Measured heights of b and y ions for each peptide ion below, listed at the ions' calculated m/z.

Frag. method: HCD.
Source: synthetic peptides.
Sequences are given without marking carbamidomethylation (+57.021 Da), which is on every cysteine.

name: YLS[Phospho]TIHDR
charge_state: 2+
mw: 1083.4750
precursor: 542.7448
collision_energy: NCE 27
peaks:
  175.119: 39  # y1
  277.155: 56  # b2
  290.146: 32  # y2
  321.172: 3  # y5(2+)
  404.671: 50  # y6(2+)
  427.205: 85  # y3
  444.153: 15  # b3
  461.213: 21  # y7(2+)
  540.289: 34  # y4
  641.337: 74  # y5
  795.344: 5  # b6
  808.335: 100  # y6
  921.419: 5  # y7

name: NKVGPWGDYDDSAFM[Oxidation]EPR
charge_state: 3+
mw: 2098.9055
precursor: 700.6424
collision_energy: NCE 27
peaks:
  175.119: 13  # y1
  243.145: 18  # b2
  272.172: 39  # y2
  342.214: 21  # b3
  348.163: 25  # y5(2+)
  383.681: 8  # y6(2+)
  399.235: 11  # b4
  401.214: 21  # y3
  427.197: 5  # y7(2+)
  427.711: 5  # b8(2+)
  542.224: 2  # y9(2+)
  548.250: 47  # y4
  566.757: 4  # b10(2+)
  624.270: 7  # b11(2+)
  667.786: 8  # b12(2+)
  682.367: 16  # b6
  695.318: 100  # y5
  703.305: 4  # b13(2+)
  739.389: 5  # b7
  766.355: 38  # y6
  851.346: 12  # y14(2+)
  853.387: 32  # y7
  854.416: 30  # b8
  879.857: 5  # y15(2+)
  929.391: 5  # y16(2+)
  968.414: 28  # y8
  1017.479: 6  # b9
  1083.441: 21  # y9
  1132.506: 6  # b10
  1246.505: 3  # y10
  1247.533: 9  # b11
  1405.602: 5  # b13
  1418.553: 3  # y12

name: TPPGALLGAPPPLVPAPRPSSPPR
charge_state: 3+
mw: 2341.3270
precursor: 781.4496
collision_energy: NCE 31
peaks:
  175.119: 2  # y1
  199.108: 12  # b2
  296.160: 2  # b3
  353.182: 2  # b4
  369.224: 3  # y3
  424.219: 4  # b5
  531.296: 2  # y10(2+)
  537.303: 6  # b6
  640.341: 2  # y6
  650.387: 7  # b7
  685.899: 3  # y13(2+)
  707.409: 2  # b8
  734.425: 12  # y14(2+)
  778.446: 10  # b9
  782.952: 100  # y15(2+)
  818.470: 13  # y16(2+)
  846.981: 65  # y17(2+)
  893.495: 1  # y8
  903.523: 33  # y18(2+)
  960.065: 17  # y19(2+)
  995.583: 4  # y20(2+)
  1024.094: 7  # y21(2+)
  1061.585: 4  # y10
  1072.621: 42  # y22(2+)
  1564.896: 2  # y15

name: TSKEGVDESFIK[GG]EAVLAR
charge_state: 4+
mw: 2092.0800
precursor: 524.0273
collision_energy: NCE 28
peaks:
  175.119: 15  # y1
  180.124: 7  # y3(2+)
  189.087: 14  # b2
  229.658: 9  # y4(2+)
  246.156: 36  # y2
  359.174: 13  # b7(2+)
  359.240: 100  # y3
  423.696: 11  # b8(2+)
  446.225: 7  # b4
  450.767: 45  # y7(2+)
  458.309: 71  # y4
  503.246: 8  # b5
  507.309: 41  # y8(2+)
  529.346: 65  # y5
  580.843: 16  # y9(2+)
  602.314: 30  # b6
  624.359: 26  # y10(2+)
  658.388: 68  # y6
  664.685: 9  # y17(3+)
  688.880: 7  # y11(2+)
  717.341: 20  # b7
  718.357: 11  # b12(2+)
  746.394: 15  # y12(2+)
  782.878: 9  # b13(2+)
  818.397: 22  # b14(2+)
  846.384: 9  # b8
  900.526: 22  # y7
  1013.610: 8  # y8
  1080.484: 17  # b10
  1193.568: 6  # b11

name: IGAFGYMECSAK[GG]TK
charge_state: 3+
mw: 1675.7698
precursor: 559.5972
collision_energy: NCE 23
peaks:
  147.113: 5  # y1
  171.113: 21  # b2
  242.150: 14  # b3
  248.160: 10  # y2
  281.171: 1  # y4(2+)
  324.687: 4  # y5(2+)
  389.218: 6  # b4
  404.703: 15  # y6(2+)
  446.240: 3  # b5
  469.224: 9  # y7(2+)
  490.298: 14  # y3
  534.744: 14  # y8(2+)
  561.336: 19  # y4
  609.303: 22  # b6
  616.276: 7  # y9(2+)
  644.787: 26  # y10(2+)
  648.367: 37  # y5
  715.316: 1  # b12(2+)
  718.321: 37  # y11(2+)
  740.344: 12  # b7
  753.839: 37  # y12(2+)
  782.350: 100  # y13(2+)
  808.398: 33  # y6
  869.386: 10  # b8
  937.441: 20  # y7
  1029.417: 2  # b9
  1068.481: 8  # y8
  1116.449: 1  # b10
  1288.566: 2  # y10

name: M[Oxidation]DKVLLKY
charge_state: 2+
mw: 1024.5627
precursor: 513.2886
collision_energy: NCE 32
peaks:
  182.081: 100  # y1
  263.070: 20  # b2
  310.176: 55  # y2
  382.257: 3  # y6(2+)
  391.165: 11  # b3
  423.260: 12  # y3
  490.233: 25  # b4
  536.344: 12  # y4
  603.317: 29  # b5
  635.413: 16  # y5
  716.401: 31  # b6
  763.508: 28  # y6

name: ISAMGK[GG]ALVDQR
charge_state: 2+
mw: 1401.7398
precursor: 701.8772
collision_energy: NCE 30
peaks:
  175.119: 9  # y1
  201.123: 8  # b2
  272.160: 11  # b3
  303.178: 41  # y2
  418.204: 19  # y3
  500.780: 9  # y8(2+)
  517.273: 15  # y4
  566.301: 8  # y9(2+)
  601.819: 16  # y10(2+)
  630.357: 16  # y5
  645.335: 18  # y11(2+)
  701.394: 100  # y6
  702.360: 70  # b6
  773.397: 7  # b7
  886.482: 6  # b8
  943.532: 13  # y7
  985.550: 7  # b9
  1000.553: 43  # y8
  1131.594: 12  # y9
  1202.631: 4  # y10

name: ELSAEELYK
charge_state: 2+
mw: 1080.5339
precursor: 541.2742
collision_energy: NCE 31
peaks:
  147.113: 16  # y1
  243.134: 13  # b2
  310.176: 32  # y2
  420.211: 5  # y7(2+)
  423.260: 16  # y3
  530.246: 10  # b5
  552.303: 26  # y4
  681.345: 57  # y5
  752.383: 39  # y6
  839.415: 100  # y7
  952.499: 3  # y8

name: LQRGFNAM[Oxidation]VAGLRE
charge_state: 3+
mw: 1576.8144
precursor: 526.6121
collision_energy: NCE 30
peaks:
  148.060: 2  # y1
  242.150: 3  # b2
  273.156: 2  # y5(2+)
  304.162: 3  # y2
  322.690: 2  # y6(2+)
  358.696: 6  # b6(2+)
  394.214: 29  # b7(2+)
  396.208: 6  # y7(2+)
  398.251: 4  # b3
  417.246: 4  # y3
  431.726: 2  # y8(2+)
  467.732: 27  # b8(2+)
  474.267: 59  # y4
  517.266: 3  # b9(2+)
  545.304: 100  # y5
  602.341: 4  # b5
  644.373: 53  # y6
  668.843: 4  # y12(2+)
  716.384: 13  # b6
  732.872: 4  # y13(2+)
  787.421: 19  # b7
  791.408: 7  # y7
  862.445: 1  # y8
  934.456: 11  # b8

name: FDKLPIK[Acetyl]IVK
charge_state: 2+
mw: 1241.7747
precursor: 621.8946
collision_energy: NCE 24
peaks:
  147.113: 6  # y1
  246.181: 4  # y2
  263.103: 4  # b2
  359.265: 1  # y3
  391.198: 17  # b3
  442.766: 3  # b7(2+)
  490.847: 29  # y8(2+)
  499.308: 2  # b8(2+)
  504.282: 43  # b4
  548.360: 7  # y9(2+)
  739.508: 100  # y6
  852.592: 27  # y7
  884.524: 3  # b7
  980.687: 5  # y8
  997.608: 5  # b8
  1096.677: 6  # b9

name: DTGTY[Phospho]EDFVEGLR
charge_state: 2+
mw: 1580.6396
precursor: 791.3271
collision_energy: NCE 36
peaks:
  175.119: 61  # y1
  217.082: 21  # b2
  274.103: 6  # b3
  288.203: 19  # y2
  345.224: 72  # y3
  474.267: 65  # y4
  573.336: 57  # y5
  720.404: 100  # y6
  835.431: 76  # y7
  964.473: 86  # y8
  1207.503: 57  # y9
  1365.572: 8  # y11

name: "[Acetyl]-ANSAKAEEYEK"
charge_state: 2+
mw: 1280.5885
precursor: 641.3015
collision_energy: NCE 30
peaks:
  147.113: 75  # y1
  228.098: 46  # b2
  276.155: 38  # y2
  315.130: 45  # b3
  386.167: 22  # b4
  439.219: 38  # y3
  448.722: 14  # y7(2+)
  484.240: 14  # y8(2+)
  514.262: 2  # b5
  527.756: 42  # y9(2+)
  568.261: 30  # y4
  584.778: 44  # y10(2+)
  697.304: 33  # y5
  714.342: 23  # b7
  768.341: 100  # y6
  843.384: 35  # b8
  896.436: 71  # y7
  967.473: 48  # y8
  1006.448: 10  # b9
  1054.505: 29  # y9
  1135.490: 10  # b10
  1168.548: 7  # y10